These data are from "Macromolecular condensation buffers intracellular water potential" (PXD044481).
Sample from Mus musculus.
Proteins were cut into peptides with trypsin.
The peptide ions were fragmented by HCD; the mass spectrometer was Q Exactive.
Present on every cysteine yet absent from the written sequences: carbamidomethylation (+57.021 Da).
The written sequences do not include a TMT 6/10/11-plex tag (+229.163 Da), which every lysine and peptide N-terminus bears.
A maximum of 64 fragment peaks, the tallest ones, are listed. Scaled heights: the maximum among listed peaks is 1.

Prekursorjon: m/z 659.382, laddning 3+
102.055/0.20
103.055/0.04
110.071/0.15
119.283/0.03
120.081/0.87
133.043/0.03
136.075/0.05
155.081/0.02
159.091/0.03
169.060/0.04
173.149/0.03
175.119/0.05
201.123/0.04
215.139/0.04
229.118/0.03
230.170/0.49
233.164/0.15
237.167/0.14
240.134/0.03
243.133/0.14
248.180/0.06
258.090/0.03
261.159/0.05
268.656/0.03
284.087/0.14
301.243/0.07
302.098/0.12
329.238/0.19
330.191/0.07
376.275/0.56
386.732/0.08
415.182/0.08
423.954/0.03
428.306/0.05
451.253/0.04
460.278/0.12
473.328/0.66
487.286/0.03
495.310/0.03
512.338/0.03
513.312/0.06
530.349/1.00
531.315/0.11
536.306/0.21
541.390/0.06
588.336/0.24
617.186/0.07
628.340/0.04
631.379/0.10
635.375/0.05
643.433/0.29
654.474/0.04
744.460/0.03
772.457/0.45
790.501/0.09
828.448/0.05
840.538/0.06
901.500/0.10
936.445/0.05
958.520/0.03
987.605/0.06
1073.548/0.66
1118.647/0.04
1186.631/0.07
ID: VMAGALEGDLFIGPK (0.50) or VMAGALEGDIFIGPK (0.50)
The I/L forms fit the peaks equally well.
Annotation, taking the likeliest candidate:
y3 530.349
immonium F 120.081
b9 1073.548
y2 473.328
y1 376.275
whole tag 230.170
b6 772.457
y4 643.433
b4 588.336
immonium E 102.055
b1 329.238
int(LF-CO) 233.164
int(EGD-H2O) 284.087
y2++ 237.167
int(LE) 243.133
int(EGD) 302.098
b2 460.278
b3 531.315
b7 901.500
y5 790.501
int(LEGD) 415.182
a1 301.243
b10 1186.631
int(LF) 261.159
int(DL-CO) 201.123
int(LE-CO) 215.139
y3-H2O 512.338
a6 744.460
b8 958.520
int(DL) 229.118
int(GP) 155.081